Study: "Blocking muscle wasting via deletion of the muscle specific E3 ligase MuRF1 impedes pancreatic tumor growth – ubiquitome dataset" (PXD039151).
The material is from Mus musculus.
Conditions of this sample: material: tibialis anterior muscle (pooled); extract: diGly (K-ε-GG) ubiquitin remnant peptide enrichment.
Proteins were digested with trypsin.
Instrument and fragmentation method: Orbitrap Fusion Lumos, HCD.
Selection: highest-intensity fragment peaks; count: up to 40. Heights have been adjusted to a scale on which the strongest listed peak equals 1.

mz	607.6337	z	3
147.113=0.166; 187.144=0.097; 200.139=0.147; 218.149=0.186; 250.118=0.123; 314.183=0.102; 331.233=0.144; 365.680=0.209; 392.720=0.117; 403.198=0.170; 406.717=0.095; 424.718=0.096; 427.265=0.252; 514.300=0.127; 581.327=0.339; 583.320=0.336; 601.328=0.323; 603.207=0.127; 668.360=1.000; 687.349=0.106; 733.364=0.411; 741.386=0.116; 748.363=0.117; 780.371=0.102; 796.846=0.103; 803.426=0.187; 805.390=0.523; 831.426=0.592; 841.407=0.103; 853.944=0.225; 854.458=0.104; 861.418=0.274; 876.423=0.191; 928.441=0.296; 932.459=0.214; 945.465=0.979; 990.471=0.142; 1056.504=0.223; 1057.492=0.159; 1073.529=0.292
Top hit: K[GG]ALSSM[Oxidation]GANYSSYLAK, almost certain, 99%
Elemental formula: C78H125N21O27S; Theoretical neutral mass: 1819.8774 Da; Precursor mass error: +1.0 ppm; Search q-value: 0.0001; Source protein: Troponin T, fast skeletal muscle (Tnnt3, Q9QZ47); Position in protein: 159-174; Measured neutral mass: 1819.879 Da; Order not shown by the fragments: K1-A2, S12-Y13
Marked peaks:
147.113=0.166 = y1; 187.144=0.097 = unassigned; 200.139=0.147 = y2-H2O; 218.149=0.186 = y2; 250.118=0.123 = unassigned; 314.183=0.102 = b2; 331.233=0.144 = y3; 365.680=0.209 = b6-H2O++; 392.720=0.117 = unassigned; 403.198=0.170 = b7++; 406.717=0.095 = unassigned; 424.718=0.096 = unassigned; 427.265=0.252 = b3; 514.300=0.127 = b4; 581.327=0.339 = y5; 583.320=0.336 = b5-H2O; 601.328=0.323 = b5; 603.207=0.127 = unassigned; 668.360=1.000 = y6; 687.349=0.106 = unassigned; 733.364=0.411 = unassigned; 741.386=0.116 = b7-CH4SO; 748.363=0.117 = b6; 780.371=0.102 = unassigned; 796.846=0.103 = unassigned; 803.426=0.187 = unassigned; 805.390=0.523 = b7; 831.426=0.592 = y7; 841.407=0.103 = unassigned; 853.944=0.225 = unassigned; 854.458=0.104 = unassigned; 861.418=0.274 = unassigned; 876.423=0.191 = b8; 928.441=0.296 = y8-NH3; 932.459=0.214 = unassigned; 945.465=0.979 = y8; 990.471=0.142 = b9; 1056.504=0.223 = y10-NH3; 1057.492=0.159 = unassigned; 1073.529=0.292 = y10